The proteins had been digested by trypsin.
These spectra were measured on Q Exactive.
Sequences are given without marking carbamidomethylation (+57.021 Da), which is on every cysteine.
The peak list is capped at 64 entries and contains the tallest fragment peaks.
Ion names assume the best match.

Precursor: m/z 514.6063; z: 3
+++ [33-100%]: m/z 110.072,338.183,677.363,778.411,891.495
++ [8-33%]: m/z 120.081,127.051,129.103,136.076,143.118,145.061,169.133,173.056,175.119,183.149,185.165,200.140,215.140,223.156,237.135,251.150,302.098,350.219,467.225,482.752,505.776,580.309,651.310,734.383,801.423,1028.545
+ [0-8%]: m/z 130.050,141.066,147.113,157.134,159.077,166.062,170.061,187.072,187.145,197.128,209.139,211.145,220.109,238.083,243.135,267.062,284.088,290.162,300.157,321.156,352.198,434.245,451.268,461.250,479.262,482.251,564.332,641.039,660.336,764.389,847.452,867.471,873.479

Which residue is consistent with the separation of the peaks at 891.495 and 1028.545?
A gap of 137.050 fits histidine (H), residue mass 137.059.

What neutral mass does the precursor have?
Mass (neutral) 1540.797 Da, computed as (m/z − 1.00728) × 3.

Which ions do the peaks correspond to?
175.119 y1
338.183 y2
467.225 y3
580.309 y4
677.363 y5
778.411 y6
891.495 y7
1028.545 y8
173.056 b2
302.098 b3
651.310 b6
764.389 b7
321.156 y2-NH3
660.336 y5-NH3
873.479 y7-H2O
505.776 y8-H2O²⁺
284.088 b3-H2O
145.061 a2
159.077 int. GE-CO
183.149 int. PL-CO
187.072 int. GE
187.145 int. LT-CO
197.128 int. LT-H2O
209.139 int. VH-CO
211.145 int. PL
215.140 int. LT
223.156 int. HL-CO
237.135 int. VH
243.135 int. EI
251.150 int. HL
300.157 int. GEI
350.219 int. IVH
352.198 int. HLT
451.268 int. VHLT
479.262 int. EIVH
110.072 imm(H)
136.076 imm(Y)

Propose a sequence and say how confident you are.
1) DGEIVHLTPLEYR: secure, 98%